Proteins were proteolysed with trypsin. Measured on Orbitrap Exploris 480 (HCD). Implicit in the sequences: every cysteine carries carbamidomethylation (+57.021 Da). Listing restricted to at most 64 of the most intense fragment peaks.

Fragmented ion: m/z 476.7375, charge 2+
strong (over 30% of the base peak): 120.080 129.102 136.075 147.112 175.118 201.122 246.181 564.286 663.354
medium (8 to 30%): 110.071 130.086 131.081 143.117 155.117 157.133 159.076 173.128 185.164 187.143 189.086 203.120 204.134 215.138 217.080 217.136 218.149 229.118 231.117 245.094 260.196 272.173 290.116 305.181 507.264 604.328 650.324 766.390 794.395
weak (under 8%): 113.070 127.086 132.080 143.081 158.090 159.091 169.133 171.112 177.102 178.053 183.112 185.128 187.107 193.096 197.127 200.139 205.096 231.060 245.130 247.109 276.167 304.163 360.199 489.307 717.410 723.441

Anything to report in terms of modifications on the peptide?
No modifications to list.

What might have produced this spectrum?
SAMVGFANR
Match probability: 99%

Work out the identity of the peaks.
* 175.118 = y1
* 360.199 = y3
* 507.264 = y4
* 564.286 = y5
* 663.354 = y6
* 794.395 = y7
* 159.076 = b2
* 290.116 = b3
* 158.090 = y1-17
* 131.081 = a2
* 304.163 = int. VGF
* 120.080 = F immonium

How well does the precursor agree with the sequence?
The calculated m/z comes out at 476.7371, for an error of +0.9 ppm.

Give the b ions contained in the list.
b2 and b3.